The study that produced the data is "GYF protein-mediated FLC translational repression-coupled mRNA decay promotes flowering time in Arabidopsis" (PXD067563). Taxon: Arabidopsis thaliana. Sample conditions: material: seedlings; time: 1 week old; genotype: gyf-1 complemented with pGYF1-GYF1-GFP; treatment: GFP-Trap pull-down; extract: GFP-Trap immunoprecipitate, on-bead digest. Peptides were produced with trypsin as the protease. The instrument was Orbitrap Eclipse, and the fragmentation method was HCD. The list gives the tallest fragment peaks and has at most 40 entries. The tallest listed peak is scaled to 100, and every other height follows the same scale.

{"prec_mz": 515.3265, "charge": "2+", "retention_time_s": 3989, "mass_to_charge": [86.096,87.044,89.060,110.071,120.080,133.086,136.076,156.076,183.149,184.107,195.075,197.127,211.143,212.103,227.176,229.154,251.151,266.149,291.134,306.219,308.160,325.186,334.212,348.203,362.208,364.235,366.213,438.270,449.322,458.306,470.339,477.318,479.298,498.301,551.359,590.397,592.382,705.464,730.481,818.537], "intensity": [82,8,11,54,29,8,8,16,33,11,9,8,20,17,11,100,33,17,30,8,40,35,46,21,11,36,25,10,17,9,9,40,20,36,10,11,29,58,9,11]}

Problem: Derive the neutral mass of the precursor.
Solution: A neutral mass of 1028.638 Da follows from (m/z − 1.00728) × 2.

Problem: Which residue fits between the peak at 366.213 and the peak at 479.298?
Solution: The gap comes to 113.085. The residue that fits is leucine or isoleucine (L/I), residue mass 113.084.

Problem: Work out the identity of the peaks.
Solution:
| m/z | ion |
|---|---|
| 229.154 | y2 +PL |
| 366.213 | y3 +H |
| 479.298 | y4 +L |
| 592.382 | y5 +L |
| 705.464 | y6 +L |
| 458.306 | y8++ +PI |
| 212.103 | b2 +NP |
| 325.186 | b3 +I |
| 438.270 | b4 +L |
| 551.359 | b5 +L |
| 211.143 | y2-H2O |
| 348.203 | y3-H2O |
| 195.075 | b2-NH3 |
| 308.160 | b3-NH3 |
| 184.107 | a2 |
| 227.176 | internal IL |
| 251.151 | internal LH |
| 364.235 | internal LLH |
| 477.318 | internal LLLH |
| 86.096 | imm. L/I |
| 110.071 | imm. H |

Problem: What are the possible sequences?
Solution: NPILLLHPL (0.99)